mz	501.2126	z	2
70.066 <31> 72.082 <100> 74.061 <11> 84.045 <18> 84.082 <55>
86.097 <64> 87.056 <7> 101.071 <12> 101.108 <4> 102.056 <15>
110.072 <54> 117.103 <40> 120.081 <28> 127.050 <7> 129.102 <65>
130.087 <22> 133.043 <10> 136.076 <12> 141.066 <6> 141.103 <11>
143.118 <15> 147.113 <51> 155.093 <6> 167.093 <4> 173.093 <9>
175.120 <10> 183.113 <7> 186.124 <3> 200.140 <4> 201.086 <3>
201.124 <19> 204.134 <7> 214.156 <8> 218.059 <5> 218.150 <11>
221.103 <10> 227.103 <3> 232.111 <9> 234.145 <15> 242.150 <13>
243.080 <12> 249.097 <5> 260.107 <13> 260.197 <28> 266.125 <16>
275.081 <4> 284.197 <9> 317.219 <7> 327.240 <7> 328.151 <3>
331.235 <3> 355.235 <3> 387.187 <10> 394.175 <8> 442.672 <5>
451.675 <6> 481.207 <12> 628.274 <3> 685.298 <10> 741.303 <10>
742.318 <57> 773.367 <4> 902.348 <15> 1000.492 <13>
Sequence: VC(+57.02)GGFSC(+57.02)SK, probability 0.99
Mods: carbamidomethylation on C2 and carbamidomethylation on C7 | Precursor error: +0.0 ppm | Intensity explained: 47% | Protein match: Tetraspanin-13 (Tspan13, Q9D8C2) | Stretches of unproven order: none
Marked peaks: 72.08 is imm(V), 84.08 is imm(K-NH3), 101.11 is imm(K), 120.08 is imm(F), 129.10 is y1-H2O, 130.09 is y1-NH3, 133.04 is imm(C(cam)), 147.11 is y1, 232.11 is a2, 234.15 is y2, 260.11 is b2, 275.08 is C(+57.02)GG internal, 394.18 is y3, 442.67 is y8-H2O 2+, 451.68 is y8 2+, 481.21 is y4, 628.27 is y5, 685.30 is y6, 742.32 is y7, 902.35 is y8

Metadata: The material is from Mus musculus. Sample details: strain: NOD; material: pancreatic islets. The enzyme used for digestion was trypsin. Data were collected on timsTOF. Fragments with a clear isotope pattern were recalculated as singly charged ions.